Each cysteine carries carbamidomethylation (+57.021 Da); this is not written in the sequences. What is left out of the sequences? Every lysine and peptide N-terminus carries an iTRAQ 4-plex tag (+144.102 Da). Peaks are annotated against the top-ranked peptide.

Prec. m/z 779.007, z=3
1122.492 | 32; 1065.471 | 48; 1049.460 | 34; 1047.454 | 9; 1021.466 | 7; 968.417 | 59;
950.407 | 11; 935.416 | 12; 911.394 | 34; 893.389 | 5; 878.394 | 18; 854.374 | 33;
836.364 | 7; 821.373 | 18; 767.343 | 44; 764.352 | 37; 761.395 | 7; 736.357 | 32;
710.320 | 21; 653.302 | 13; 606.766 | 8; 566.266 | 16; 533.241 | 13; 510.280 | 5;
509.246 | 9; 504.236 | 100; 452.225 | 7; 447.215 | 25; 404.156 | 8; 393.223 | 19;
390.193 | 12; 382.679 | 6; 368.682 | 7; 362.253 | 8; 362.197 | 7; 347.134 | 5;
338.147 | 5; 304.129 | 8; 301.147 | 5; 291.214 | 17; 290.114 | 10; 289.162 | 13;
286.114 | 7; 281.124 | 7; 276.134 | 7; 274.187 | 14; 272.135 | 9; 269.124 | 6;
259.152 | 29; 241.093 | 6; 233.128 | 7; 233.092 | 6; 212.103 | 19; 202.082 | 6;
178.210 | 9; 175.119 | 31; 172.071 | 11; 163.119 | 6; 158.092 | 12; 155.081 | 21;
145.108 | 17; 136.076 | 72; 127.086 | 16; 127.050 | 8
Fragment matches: 127.086 = GP-CO internal | 136.076 = imm Y | 145.108 = cleaved tag | 155.081 = GP internal | 158.092 = y1-NH3 | 172.071 = GN internal | 175.119 = y1 | 202.082 = GGS internal | 212.103 = GGP internal | 259.152 = b1 | 269.124 = GPGG internal | 272.135 = y3-NH3 | 286.114 = GGGN internal | 289.162 = y3 | 362.197 = a2 | 390.193 = b2 | 447.215 = b3 | 452.225 = y4 | 504.236 = b4 | 509.246 = y5 | 533.241 = y13^2 | 566.266 = y6 | 653.302 = y7 | 710.320 = y8 | 736.357 = a6 | 764.352 = b6 | 767.343 = y9 | 821.373 = b7 | 836.364 = y10-H2O | 854.374 = y10 | 878.394 = b8 | 893.389 = y11-H2O | 911.394 = y11 | 935.416 = b9 | 950.407 = y12-H2O | 968.417 = y12 | 1021.466 = a10 | 1047.454 = y13-H2O | 1049.460 = b10 | 1065.471 = y13 | 1122.492 = y14
Proposed sequence: NMGGPYGGGNYGPGGSGGSGGYGGR selected as M+1
Assignment confidence: 90%
Mods: only the fixed ones; Elemental formula: C94[13C]3H140N31[15N]O34S; Monoisotopic mass: 2333.0001 Da; Bond coverage: 22 of 24; Stretches of unproven order: P5-Y6

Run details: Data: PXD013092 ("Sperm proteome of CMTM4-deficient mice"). Sample species: Mus musculus. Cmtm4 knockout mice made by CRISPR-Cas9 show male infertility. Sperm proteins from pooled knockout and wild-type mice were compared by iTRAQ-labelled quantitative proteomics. Sample details: material: sperm; itraq mix: Cmtm4 knockout and wild type. Enzymatic digestion was performed using trypsin. The mass spectrometer used for acquisition was Q Exactive.